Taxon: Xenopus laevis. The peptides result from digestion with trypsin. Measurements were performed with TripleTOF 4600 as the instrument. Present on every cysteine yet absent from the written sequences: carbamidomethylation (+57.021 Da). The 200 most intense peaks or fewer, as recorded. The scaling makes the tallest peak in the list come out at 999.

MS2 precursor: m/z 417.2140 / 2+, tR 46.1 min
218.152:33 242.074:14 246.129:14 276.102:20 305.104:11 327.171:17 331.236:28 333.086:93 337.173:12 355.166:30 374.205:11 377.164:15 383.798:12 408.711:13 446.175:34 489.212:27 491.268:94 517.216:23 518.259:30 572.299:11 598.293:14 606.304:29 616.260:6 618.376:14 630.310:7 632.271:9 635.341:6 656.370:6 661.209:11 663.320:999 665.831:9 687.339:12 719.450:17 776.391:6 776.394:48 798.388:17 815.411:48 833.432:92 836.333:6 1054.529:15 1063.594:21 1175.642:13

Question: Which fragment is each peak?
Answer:
663.320  y6
491.268  y4
333.086  GDC internal
776.394  y7
446.175  LGDC internal
218.152  y2
331.236  y3

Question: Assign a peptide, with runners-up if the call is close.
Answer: GLGDCLAK (0.99)

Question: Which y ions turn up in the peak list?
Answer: y2, y3, y4, y6 and y7.

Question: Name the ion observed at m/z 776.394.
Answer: The ion observed at m/z 776.394 is y7. It represents the last 7 residues (LGDCLAK), charge 1+.

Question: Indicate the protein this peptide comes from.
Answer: ADP/ATP translocase (slc25a5.S, A0A1L8F2X8), residues 156 to 163.

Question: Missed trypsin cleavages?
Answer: None present.